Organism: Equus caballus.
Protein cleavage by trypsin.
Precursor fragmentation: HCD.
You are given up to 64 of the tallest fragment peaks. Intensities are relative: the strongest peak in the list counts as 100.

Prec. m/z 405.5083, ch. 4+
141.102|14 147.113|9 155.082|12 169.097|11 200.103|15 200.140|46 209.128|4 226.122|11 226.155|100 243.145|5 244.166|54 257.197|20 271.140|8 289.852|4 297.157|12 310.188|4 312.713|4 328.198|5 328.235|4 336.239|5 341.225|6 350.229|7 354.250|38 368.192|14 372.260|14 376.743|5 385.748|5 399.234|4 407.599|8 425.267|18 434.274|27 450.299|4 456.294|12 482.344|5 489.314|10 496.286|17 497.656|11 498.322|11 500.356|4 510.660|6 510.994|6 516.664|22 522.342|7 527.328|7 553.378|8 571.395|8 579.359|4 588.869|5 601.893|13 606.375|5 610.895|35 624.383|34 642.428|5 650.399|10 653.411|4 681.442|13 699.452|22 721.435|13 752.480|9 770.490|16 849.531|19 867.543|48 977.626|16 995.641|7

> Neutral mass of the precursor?
With 1.00728 as the proton mass, (m/z − 1.00728) × 4 = 1618.004 Da.

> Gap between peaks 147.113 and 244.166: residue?
The observed gap, 97.053, agrees with the residue mass of proline (P), 97.053.

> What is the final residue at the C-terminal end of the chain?
K, lysine.

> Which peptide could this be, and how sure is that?
AGAAKPKKPAGAAKKPK
Conf.: 99%

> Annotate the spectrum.
PA-CO internal	141.102
y1	147.113
PA internal	169.097
b3	200.103
AK internal	200.140
y2-H2O	226.155
a4	243.145
y2	244.166
KK internal	257.197
b4	271.140
y9+++	289.852
PAGA internal	297.157
GAAK internal	328.198
AKK internal	328.235
y7++	350.229
y3-H2O	354.250
PAGAA internal	368.192
y3	372.260
b8++	376.743
y8++	385.748
b5	399.234
y12+++	407.599
b9++	425.267
y9++	434.274
y13+++	450.299
y4-H2O	482.344
b6	496.286
y15+++	497.656
y10++	498.322
y4	500.356
y16+++	516.664
PKKPA internal	522.342
y5	571.395
PKKPAG internal	579.359
b7-H2O	606.375
y12++	610.895
b7	624.383
y6	642.428
y7	699.452
b8	752.480
y8	770.490
b9	849.531
y9	867.543
y10	995.641

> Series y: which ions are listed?
y1, y2, y3, y4, y5, y6, y7, y8, y9, y10, y12, y13, y15 and y16.

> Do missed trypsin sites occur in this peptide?
Total missed: 2 (after K7 and K14).

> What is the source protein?
H1.4 linker histone, cluster member (H1-4, A0A3Q2GXE1), residues 123 to 139.

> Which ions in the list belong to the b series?
b3, b4, b5, b6, b7, b8 and b9.